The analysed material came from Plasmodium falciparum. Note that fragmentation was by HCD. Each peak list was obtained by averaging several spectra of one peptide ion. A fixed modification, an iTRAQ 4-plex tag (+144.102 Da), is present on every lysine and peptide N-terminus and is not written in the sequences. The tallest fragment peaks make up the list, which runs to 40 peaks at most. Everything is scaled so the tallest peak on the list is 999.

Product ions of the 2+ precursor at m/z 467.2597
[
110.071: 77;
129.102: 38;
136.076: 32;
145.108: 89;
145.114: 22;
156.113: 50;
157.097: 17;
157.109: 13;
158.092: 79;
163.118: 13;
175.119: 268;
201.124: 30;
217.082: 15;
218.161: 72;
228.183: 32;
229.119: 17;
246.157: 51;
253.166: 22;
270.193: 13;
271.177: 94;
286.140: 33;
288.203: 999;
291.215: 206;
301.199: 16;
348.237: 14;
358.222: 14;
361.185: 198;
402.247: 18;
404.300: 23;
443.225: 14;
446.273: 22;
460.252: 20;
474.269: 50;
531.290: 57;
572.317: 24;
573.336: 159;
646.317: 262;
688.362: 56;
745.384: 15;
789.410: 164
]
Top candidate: TDLGDLR
Est. probability: 0.99
Other possibilities: none
Modified residues: only the fixed ones
Monoisotopic mass: 932.5049 Da
Marked peaks:
[
110.071: 77 [?];
129.102: 38 [?];
136.076: 32 [?];
145.108: 89 [whole tag];
145.114: 22 [?];
156.113: 50 [?];
157.097: 17 [?];
157.109: 13 [y1-18];
158.092: 79 [y1-17];
163.118: 13 [?];
175.119: 268 [y1];
201.124: 30 [int. DL-28];
217.082: 15 [?];
218.161: 72 [a1];
228.183: 32 [?];
229.119: 17 [int. DL];
246.157: 51 [b1];
253.166: 22 [?];
270.193: 13 [y2-18];
271.177: 94 [y2-17];
286.140: 33 [int. DLG];
288.203: 999 [y2];
291.215: 206 [?];
301.199: 16 [?];
348.237: 14 [?];
358.222: 14 [?];
361.185: 198 [b2];
402.247: 18 [?];
404.300: 23 [?];
443.225: 14 [y4-17];
446.273: 22 [a3];
460.252: 20 [y4];
474.269: 50 [b3];
531.290: 57 [b4];
572.317: 24 [?];
573.336: 159 [y5];
646.317: 262 [b5];
688.362: 56 [y6];
745.384: 15 [?];
789.410: 164 [?]
]